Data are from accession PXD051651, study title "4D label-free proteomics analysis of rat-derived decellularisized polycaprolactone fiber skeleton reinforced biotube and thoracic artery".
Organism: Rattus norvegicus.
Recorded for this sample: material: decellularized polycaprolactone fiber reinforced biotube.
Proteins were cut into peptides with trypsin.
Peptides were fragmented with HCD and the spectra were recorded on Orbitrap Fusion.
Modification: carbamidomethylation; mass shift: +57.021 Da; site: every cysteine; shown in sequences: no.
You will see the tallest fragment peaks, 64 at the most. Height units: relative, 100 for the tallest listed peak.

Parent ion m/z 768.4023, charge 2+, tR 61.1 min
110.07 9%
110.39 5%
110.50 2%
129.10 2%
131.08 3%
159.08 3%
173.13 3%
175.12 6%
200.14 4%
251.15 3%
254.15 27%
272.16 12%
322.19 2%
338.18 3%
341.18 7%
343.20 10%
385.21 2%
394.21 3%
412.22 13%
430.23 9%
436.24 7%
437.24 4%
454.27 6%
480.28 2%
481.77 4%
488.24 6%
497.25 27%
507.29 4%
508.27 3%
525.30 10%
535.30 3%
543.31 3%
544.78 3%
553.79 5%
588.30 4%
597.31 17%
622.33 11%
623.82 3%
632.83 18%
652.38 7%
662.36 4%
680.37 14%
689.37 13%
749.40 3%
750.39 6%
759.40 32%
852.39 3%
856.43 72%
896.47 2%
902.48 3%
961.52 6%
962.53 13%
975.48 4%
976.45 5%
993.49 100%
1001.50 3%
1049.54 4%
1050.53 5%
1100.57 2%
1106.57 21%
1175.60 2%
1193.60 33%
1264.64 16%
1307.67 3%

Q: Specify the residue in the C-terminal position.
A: Arginine, i.e. R.

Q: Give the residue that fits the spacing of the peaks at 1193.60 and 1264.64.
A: The match is alanine (A): gap 71.04, residue mass 71.04.

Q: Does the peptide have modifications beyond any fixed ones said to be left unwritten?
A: The answer is no.

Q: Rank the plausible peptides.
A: {"GTLASIHSFSVNFR": "99%"}

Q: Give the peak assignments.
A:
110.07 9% [Imm-H]
110.39 5% [unassigned]
110.50 2% [unassigned]
129.10 2% [unassigned]
131.08 3% [a2]
159.08 3% [b2]
173.13 3% [unassigned]
175.12 6% [y1]
200.14 4% [unassigned]
251.15 3% [int(IH)]
254.15 27% [b3-H2O]
272.16 12% [b3]
322.19 2% [y2]
338.18 3% [int(SIH)]
341.18 7% [unassigned]
343.20 10% [b4]
385.21 2% [unassigned]
394.21 3% [unassigned]
412.22 13% [b5-H2O]
430.23 9% [b5]
436.24 7% [unassigned]
437.24 4% [unassigned]
454.27 6% [unassigned]
480.28 2% [unassigned]
481.77 4% [unassigned]
488.24 6% [y8-H2O++]
497.25 27% [y8++]
507.29 4% [unassigned]
508.27 3% [unassigned]
525.30 10% [b6-H2O]
535.30 3% [y4]
543.31 3% [b6]
544.78 3% [y9-H2O++]
553.79 5% [y9++]
588.30 4% [y10-H2O++]
597.31 17% [y10++]
622.33 11% [y5]
623.82 3% [y11-H2O++]
632.83 18% [y11++]
652.38 7% [a7]
662.36 4% [b7-H2O]
680.37 14% [b7]
689.37 13% [y12++]
749.40 3% [b8-H2O]
750.39 6% [unassigned]
759.40 32% [parent-H2O++]
852.39 3% [unassigned]
856.43 72% [y7]
896.47 2% [unassigned]
902.48 3% [unassigned]
961.52 6% [unassigned]
962.53 13% [unassigned]
975.48 4% [y8-H2O]
976.45 5% [y8-NH3]
993.49 100% [y8]
1001.50 3% [b10]
1049.54 4% [unassigned]
1050.53 5% [unassigned]
1100.57 2% [b11]
1106.57 21% [y9]
1175.60 2% [y10-H2O]
1193.60 33% [y10]
1264.64 16% [y11]
1307.67 3% [unassigned]